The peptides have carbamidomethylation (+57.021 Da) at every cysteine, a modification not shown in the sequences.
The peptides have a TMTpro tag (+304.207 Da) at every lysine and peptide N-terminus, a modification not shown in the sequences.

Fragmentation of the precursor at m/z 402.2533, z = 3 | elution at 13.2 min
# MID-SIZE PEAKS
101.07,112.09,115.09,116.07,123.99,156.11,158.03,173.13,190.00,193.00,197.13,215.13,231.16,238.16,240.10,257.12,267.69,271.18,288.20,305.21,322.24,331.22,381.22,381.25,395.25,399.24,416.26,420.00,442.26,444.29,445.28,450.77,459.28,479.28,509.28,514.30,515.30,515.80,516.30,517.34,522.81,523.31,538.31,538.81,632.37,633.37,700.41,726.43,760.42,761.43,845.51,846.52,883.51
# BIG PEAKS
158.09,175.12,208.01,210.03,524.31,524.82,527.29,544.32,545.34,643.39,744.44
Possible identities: {"RTVQQLR": "firm"}
Modified residues: only the fixed ones
Calculated monoisotopic mass: 1203.7372 Da
Intensity explained: 44%
Bonds covered: 6 of 6
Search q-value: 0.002
What each peak is: {"imm. Q": 101.07, "imm. R-NH3": 112.09, "y(1)-NH3+": 158.09, "y(1)+": 175.12, "b(1)++": 231.16, "int(QQ)": 257.12, "y(2)-NH3+": 271.18, "y(2)+": 288.20, "tag ion": 305.21, "b(3)++": 331.22, "b(4)++": 395.25, "y(3)-NH3+": 399.24, "y(3)+": 416.26, "b(5)-NH3++": 450.77, "b(5)++": 459.28, "y(4)-NH3+": 527.29, "y(4)+": 544.32, "b(2)-NH3+": 545.34, "y(5)+": 643.39, "y(6)-H2O+": 726.43, "y(6)+": 744.44}

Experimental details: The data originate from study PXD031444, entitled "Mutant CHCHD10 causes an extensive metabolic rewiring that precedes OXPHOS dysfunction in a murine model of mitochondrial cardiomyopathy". The sample derives from Mus musculus. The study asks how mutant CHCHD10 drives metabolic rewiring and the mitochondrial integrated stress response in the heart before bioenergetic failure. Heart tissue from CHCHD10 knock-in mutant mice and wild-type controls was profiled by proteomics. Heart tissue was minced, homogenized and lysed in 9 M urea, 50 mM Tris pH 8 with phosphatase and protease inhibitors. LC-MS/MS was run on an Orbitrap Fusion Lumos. Sample details: material: heart. The proteins had been digested by trypsin. Instrument used: Orbitrap Fusion Lumos. Fragmentation used: HCD.